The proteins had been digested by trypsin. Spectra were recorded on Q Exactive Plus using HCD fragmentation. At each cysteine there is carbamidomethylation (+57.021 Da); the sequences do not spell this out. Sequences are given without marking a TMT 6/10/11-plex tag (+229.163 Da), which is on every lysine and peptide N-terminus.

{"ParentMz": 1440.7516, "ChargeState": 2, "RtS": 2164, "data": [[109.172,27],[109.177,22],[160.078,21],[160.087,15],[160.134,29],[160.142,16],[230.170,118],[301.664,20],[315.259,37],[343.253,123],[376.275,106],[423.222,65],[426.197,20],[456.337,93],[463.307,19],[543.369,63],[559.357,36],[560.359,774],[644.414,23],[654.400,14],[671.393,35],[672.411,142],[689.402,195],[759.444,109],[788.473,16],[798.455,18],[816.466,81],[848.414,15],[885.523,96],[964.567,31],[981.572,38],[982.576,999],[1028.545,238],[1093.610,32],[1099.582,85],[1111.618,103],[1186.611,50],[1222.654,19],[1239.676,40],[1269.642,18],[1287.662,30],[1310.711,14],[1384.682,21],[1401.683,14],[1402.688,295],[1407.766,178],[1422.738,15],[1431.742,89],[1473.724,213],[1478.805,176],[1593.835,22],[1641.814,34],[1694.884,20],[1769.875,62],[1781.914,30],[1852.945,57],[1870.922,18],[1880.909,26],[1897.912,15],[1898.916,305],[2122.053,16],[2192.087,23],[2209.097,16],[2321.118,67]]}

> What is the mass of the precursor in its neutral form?
By the relation M = (m/z − 1.00728) × 2, M is 2879.489 Da.

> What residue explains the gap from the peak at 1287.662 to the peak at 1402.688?
The peaks are 115.026 apart, matching aspartate (D) with residue mass 115.027.

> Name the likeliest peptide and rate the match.
* ILSESGPDASTDAPAQEPPVEPSK, near certain, 99%

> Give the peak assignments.
intact tag (230.170); a1 (315.259); b1 (343.253); y1 (376.275); EPPV internal (423.222); PAQE internal (426.197); b2 (456.337); y2 (463.307); b3 (543.369); y3 (560.359); a4 (644.414); b4-H2O (654.400); y4-H2O (671.393); b4 (672.411); y4 (689.402); b5 (759.444); y5 (788.473); b6-H2O (798.455); b6 (816.466); y6 (885.523); y7-H2O (964.567); y7 (982.576); b8 (1028.545); y8-H2O (1093.610); b9 (1099.582); y8 (1111.618); b10 (1186.611); y9-NH3 (1222.654); y9 (1239.676); b11 (1287.662); y10 (1310.711); b12-H2O (1384.682); b12 (1402.688); y11 (1407.766); prec-H2O²⁺ (1431.742); b13 (1473.724); y12 (1478.805); y13 (1593.835); b15 (1641.814); y14 (1694.884); b16 (1769.875); y15 (1781.914); y16 (1852.945); a17 (1870.922); b17-H2O (1880.909); b17 (1898.916); y19 (2122.053); b20 (2192.087); y20 (2209.097); b21 (2321.118)

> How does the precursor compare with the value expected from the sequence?
The calculated m/z comes out at 1440.7476, for an error of +2.8 ppm.

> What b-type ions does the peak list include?
b1, b2, b3, b4, b5, b6, b8, b9, b10, b11, b12, b13, b15, b16, b17, b20 and b21.

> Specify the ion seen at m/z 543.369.
m/z 543.369 is assigned as b3, that is, the first 3 residues (ILS), charge 1+.